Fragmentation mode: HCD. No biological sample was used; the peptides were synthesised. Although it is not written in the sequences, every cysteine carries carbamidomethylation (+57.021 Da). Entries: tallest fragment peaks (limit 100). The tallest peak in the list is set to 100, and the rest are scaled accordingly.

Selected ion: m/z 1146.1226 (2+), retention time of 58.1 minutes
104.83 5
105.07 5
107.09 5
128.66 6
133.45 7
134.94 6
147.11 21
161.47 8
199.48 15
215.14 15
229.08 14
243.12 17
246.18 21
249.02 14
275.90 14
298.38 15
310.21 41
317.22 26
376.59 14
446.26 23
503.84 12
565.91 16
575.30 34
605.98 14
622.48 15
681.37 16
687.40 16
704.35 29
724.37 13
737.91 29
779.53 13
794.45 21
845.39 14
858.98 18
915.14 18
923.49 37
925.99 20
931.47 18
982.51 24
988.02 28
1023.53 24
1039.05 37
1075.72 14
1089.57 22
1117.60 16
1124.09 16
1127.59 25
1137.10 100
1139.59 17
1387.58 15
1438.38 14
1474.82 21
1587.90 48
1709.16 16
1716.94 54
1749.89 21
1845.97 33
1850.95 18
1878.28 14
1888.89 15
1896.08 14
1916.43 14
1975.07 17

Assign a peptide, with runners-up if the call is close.
1) ITLLTYEEIERLLEEEAVK (confidence 99%)

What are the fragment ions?
m/z 147.11: y1
m/z 215.14: b2
m/z 246.18: y2
m/z 310.21: b3-H2O
m/z 317.22: y3
m/z 446.26: y4
m/z 575.30: y5
m/z 681.37: b11^2
m/z 687.40: b6-H2O
m/z 704.35: y6
m/z 737.91: b12^2
m/z 794.45: b13^2
m/z 858.98: b14^2
m/z 923.49: b15^2
m/z 982.51: y16^2
m/z 988.02: b16^2
m/z 1023.53: b17^2
m/z 1039.05: y17^2
m/z 1089.57: y18^2
m/z 1137.10: prec-H2O^2
m/z 1474.82: b12
m/z 1587.90: b13
m/z 1716.94: b14
m/z 1749.89: y14
m/z 1845.97: b15
m/z 1850.95: y15

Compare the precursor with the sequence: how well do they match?
Calculation gives m/z 1146.1227, hence an error of -0.1 ppm.

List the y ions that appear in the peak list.
y1, y2, y3, y4, y5, y6, y14, y15, y16, y17 and y18.

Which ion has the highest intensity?
The m/z 1137.10 peak is prec-H2O^2, meaning the whole peptide after loss of water.